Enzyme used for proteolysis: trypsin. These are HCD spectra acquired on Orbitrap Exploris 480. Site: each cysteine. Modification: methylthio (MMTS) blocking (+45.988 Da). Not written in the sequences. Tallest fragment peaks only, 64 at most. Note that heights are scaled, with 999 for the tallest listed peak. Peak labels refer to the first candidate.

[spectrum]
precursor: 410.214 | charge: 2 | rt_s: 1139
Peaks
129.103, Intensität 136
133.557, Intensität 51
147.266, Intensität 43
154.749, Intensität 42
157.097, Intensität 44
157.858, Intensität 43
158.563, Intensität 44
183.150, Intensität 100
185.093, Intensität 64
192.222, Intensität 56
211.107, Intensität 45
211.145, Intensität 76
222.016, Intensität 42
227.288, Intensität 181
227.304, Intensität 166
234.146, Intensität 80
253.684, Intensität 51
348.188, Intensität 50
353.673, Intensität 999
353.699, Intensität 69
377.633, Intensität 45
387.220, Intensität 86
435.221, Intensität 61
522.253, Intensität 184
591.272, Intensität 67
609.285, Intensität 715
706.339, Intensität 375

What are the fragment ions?
129.103: y1-H2O
157.097: internal-PS-CO
183.150: a2
185.093: internal-PS
211.145: b2
234.146: y2
348.188: y3
353.673: y7²⁺
435.221: y4
522.253: y5
591.272: y6-H2O
609.285: y6
706.339: y7

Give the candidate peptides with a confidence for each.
{"LPSSSNSK": "almost certain, 99%"}